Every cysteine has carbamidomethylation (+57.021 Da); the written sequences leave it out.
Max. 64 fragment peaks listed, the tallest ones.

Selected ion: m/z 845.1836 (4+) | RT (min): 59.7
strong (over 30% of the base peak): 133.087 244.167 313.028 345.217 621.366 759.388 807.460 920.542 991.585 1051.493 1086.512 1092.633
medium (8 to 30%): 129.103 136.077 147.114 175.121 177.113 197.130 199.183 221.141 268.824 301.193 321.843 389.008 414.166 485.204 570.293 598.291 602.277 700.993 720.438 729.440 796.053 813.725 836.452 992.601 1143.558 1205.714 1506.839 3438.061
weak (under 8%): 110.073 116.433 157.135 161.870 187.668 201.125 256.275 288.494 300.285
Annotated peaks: y1 at 147.114, y2 at 244.167, y3 at 345.217, y5 at 621.366, y6 at 720.438, y7 at 807.460, y8 at 920.542, y9 at 991.585, y10 at 1092.633, y11 at 1205.714, b18 2+ at 1051.493, b20 2+ at 1143.558, y1-H2O at 129.103, y4-NH3 2+ at 221.141, y16-H2O 2+ at 836.452, internal VT at 201.125, internal DPSN at 414.166, internal PSNDA at 485.204, internal PSNDAI at 598.291, immonium H at 110.073, immonium Y at 136.077
Peptide call: MKDN(+0.98)DLLVTELYHDPSNDAITALSVYLTPK (0.35); else MKDNDLLVTELYHDPSN(+0.98)DAITALSVYLTPK (0.35); else MKDNDLLVTELYHDPSNDAITALSVYLTPK as its M+1 isotope (0.20)
Source protein: BTB/POZ domain-containing protein KCTD3 (KCTD3, Q9Y597)
Protein positions: 349-378
Organism: Homo sapiens

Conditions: The biological material was derived from Homo sapiens. The peptides come from proteins digested with trypsin. Fragmentation method: HCD.